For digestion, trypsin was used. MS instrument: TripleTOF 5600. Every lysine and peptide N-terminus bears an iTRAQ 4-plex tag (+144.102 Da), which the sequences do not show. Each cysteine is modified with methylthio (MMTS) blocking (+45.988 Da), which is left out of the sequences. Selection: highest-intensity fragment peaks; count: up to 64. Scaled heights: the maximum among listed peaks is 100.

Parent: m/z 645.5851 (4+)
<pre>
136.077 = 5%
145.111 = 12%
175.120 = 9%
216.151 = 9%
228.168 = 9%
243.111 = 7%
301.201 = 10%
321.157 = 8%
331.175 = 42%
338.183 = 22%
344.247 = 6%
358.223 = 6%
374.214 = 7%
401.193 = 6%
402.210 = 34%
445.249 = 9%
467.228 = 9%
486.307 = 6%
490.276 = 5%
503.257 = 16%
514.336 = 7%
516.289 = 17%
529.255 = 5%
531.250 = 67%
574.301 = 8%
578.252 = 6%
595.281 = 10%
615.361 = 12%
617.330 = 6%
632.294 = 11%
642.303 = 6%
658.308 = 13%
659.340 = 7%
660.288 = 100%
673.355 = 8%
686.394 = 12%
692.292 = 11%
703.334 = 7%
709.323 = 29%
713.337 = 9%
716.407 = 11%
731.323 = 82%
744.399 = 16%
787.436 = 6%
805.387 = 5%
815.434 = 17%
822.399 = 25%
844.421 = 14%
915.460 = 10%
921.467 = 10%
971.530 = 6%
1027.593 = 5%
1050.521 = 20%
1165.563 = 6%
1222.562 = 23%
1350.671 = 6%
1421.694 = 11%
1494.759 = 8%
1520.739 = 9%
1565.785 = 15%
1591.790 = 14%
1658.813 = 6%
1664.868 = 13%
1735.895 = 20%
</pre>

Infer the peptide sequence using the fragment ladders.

In neutral form, the 4+ precursor at m/z 645.5851 has a mass of 2578.311 Da.

Beginning at water plus a proton (19.018), read the y ions from the C-terminus:
y1 175.120: +156.102 = R
y2 338.183: +163.063 = Y
y3 467.228: +129.045 = E
y4 595.281: +128.053 = Q
y5 709.323: +114.042 = N
y6 822.399: +113.076 = L/I
y7 921.467: +99.068 = V
y8 1050.521: +129.054 = E
y9 1165.563: +115.042 = D
y(n) 1664.868: +499.305 = an unassigned stretch
y(n) 1735.895: +71.027 = A
MH+ exceeds the last y ion by 843.42, corresponding to an unassigned stretch

b series | from N-terminus | start H+ (1.007):
b(n) 331.175: +330.168 = a gap that fits W, or A + D, or E + G, after taking off the terminal +144.10 (order open)
b(n) 402.210: +71.035 = A
b(n) 531.250: +129.040 = E
b(n) 660.288: +129.038 = E
b(n) 731.323: +71.035 = A
b(n) 844.421: +113.098 = L/I
b(n) 915.460: +71.039 = A

Together the steps give <330.168>AEEALA<499.305>DEVLNQEYR, with each open stretch written as its mass. Mass does not tell L from I, so L stands for either.

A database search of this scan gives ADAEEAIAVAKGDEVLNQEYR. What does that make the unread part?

330.168: (itraq4)-AD, 330.166 by calculation
499.305: VAK(itraq4)G, 499.324 by calculation
Peptide mass: 2578.312 Da (calculated).

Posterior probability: 0.99
Marked peaks: immonium Y 136.077 | whole tag 145.111 | y1+ 175.120 | y2-NH3+ 321.157 | b2+ 331.175 | y2+ 338.183 | a3+ 374.214 | b3+ 402.210 | internal-KGD 445.249 | y3+ 467.228 | a4+ 503.257 | internal-AKGD 516.289 | b4+ 531.250 | y4-NH3+ 578.252 | y4+ 595.281 | a5+ 632.294 | b5+ 660.288 | y5-NH3+ 692.292 | a6+ 703.334 | y5+ 709.323 | b6+ 731.323 | y6-NH3+ 805.387 | y6+ 822.399 | b7+ 844.421 | b8+ 915.460 | y7+ 921.467 | y8+ 1050.521 | y9+ 1165.563 | y10+ 1222.562 | y11+ 1494.759 | y12+ 1565.785 | y13+ 1664.868 | y14+ 1735.895